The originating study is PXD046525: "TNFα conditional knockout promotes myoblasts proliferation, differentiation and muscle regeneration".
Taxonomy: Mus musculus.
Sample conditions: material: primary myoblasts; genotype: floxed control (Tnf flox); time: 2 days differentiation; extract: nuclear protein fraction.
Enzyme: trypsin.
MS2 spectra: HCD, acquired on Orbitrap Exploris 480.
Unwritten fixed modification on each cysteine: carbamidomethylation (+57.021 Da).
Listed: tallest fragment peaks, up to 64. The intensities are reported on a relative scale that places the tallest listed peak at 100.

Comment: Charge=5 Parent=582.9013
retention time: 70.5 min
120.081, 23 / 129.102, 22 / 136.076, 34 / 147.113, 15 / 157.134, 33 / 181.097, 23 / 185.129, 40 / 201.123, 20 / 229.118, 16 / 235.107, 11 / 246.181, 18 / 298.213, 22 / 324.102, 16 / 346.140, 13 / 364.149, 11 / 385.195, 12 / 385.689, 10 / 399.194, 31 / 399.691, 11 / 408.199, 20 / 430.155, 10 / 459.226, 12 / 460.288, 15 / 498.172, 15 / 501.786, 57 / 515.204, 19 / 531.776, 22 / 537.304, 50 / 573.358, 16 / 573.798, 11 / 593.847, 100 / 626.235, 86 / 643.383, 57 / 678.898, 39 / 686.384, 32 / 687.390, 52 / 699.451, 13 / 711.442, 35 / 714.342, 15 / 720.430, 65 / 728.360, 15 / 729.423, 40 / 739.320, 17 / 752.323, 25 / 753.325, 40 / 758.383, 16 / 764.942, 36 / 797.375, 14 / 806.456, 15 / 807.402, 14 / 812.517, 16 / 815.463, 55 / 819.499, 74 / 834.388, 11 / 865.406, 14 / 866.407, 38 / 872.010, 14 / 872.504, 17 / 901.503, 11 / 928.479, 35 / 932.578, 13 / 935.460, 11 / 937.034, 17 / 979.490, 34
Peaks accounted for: 501.786: y_8++ | 537.304: y_9++ +A | 593.847: y_10++ +L | 643.383: y_11++ +V | 678.898: y_12++ +A | 729.423: y_13++ +T | 764.942: y_14++ +A | 815.463: y_15++ +T | 872.010: y_16++ +I | 686.384: y_19+++ +GQE | 498.172: b_5 | 626.235: b_6 +Q | 739.320: b_7 +I | 806.456: y_15-H2O++ | 430.155: int. DGQE
Interpretation: HMDGGQIDGQEITATAVLAPWPRPPPR
Reliability: very strong
Mods: none | Molecular formula: C128H200N38O38S | Calculated monoisotopic mass: 2909.4606 Da | Error: +3.3 ppm | Bonds covered: 13 of 26 | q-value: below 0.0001 | Protein's organism: Mus musculus | Precursor neutral mass: 2909.470 Da | Order not fixed by the main ion series: H1-G5, G9-E11, P20-R27